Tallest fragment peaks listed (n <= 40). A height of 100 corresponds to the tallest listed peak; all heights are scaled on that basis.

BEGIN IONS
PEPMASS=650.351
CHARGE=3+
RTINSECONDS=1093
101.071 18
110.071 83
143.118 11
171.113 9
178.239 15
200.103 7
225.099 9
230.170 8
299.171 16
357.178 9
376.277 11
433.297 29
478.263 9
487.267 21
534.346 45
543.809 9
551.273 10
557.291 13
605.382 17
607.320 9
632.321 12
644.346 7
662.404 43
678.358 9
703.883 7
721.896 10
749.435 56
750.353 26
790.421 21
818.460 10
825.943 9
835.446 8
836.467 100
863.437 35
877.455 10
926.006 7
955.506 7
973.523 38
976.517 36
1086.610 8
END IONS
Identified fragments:
- 376.28: y(1)
- 433.30: y(2)
- 534.35: y(3)
- 605.38: y(4)
- 662.40: y(5)
- 749.44: y(6)
- 836.47: y(7)
- 973.52: y(8)
- 487.27: y(8)^2
- 1086.61: y(9)
- 543.81: y(9)^2
- 721.90: y(12)^2
- 790.42: y(13)^2
- 825.94: y(14)^2
- 171.11: b(2)
- 299.17: b(3)
- 750.35: b(7)
- 863.44: b(8)
- 976.52: b(9)
- 557.29: b(10)^2
- 818.46: y(7)-18
- 478.26: y(8)-18^2
- 143.12: a(2)
- 835.45: a(8)
- 644.35: precursor-18^3
- 200.10: internal AQ
- 225.10: internal HS
- 357.18: internal ENI
- 101.07: Imm-Q
- 110.07: Imm-H
- 230.17: cleaved tag
Proposed sequence: VAQAHENIIHSSGATGK[TMT6plex] (prob. 99%)
PTMs: a TMT 6/10/11-plex tag on K17
Chemical formula: C80[13C]4H138N25[15N]O27
Theoretical neutral mass: 1948.0329 Da
Share of listed intensity explained: 90%
Bond coverage: 14 of 16
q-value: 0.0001
Source protein: Enoyl reductase (ER) domain-containing protein (CRYZ, A0ABI7XTE9)
Residues whose order the peaks leave open: V1-A2, E6-N7

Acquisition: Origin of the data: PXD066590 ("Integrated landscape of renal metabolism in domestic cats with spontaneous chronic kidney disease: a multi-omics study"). Sampled organism(s): Felis catus. The sample: material: kidney medulla. Peptides were generated by digestion with trypsin. The measurements were made on Orbitrap Fusion Lumos.